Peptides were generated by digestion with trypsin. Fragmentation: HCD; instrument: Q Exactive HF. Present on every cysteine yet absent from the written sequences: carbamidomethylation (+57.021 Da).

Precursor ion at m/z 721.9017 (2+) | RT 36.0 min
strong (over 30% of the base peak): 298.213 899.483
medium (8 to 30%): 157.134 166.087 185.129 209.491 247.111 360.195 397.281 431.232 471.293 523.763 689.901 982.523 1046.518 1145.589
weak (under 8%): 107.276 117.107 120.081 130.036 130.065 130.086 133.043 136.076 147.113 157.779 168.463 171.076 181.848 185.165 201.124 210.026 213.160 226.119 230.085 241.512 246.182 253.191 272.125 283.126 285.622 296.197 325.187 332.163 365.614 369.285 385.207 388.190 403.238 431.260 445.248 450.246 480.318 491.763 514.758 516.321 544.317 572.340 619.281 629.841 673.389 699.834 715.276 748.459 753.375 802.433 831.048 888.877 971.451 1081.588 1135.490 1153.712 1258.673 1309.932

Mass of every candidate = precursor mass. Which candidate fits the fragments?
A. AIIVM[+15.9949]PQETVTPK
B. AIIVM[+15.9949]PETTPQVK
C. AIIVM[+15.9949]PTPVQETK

B: AIIVM[+15.9949]PETTPQVK. The counts of b and y ions that match are 13 for A, 17 for B and 13 for C.

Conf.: confident
Assignments:
| m/z | ion |
|---|---|
| 147.113 | y1 |
| 246.182 | y2 |
| 471.293 | y4 |
| 572.340 | y5 |
| 673.389 | y6 |
| 802.433 | y7 |
| 899.483 | y8 |
| 450.246 | y8²⁺ |
| 1046.518 | y9 |
| 523.763 | y9²⁺ |
| 1145.589 | y10 |
| 1258.673 | y11 |
| 629.841 | y11²⁺ |
| 185.129 | b2 |
| 298.213 | b3 |
| 397.281 | b4 |
| 544.317 | b5 |
| 130.086 | y1-NH3 |
| 982.523 | y9-CH4SO |
| 491.763 | y9-CH4SO²⁺ |
| 514.758 | y9-H2O²⁺ |
| 1081.588 | y10-CH4SO |
| 480.318 | b5-CH4SO |
| 157.134 | a2 |
| 369.285 | a4 |
| 516.321 | a5 |
| 689.901 | p-CH4SO²⁺ |
| 185.165 | int(IV-CO) |
| 213.160 | int(IV) |
| 226.119 | int(PQ) |
| 247.111 | int(VM[+15.9949]) |
| 325.187 | int(PQV) |
| 360.195 | int(IVM[+15.9949]) |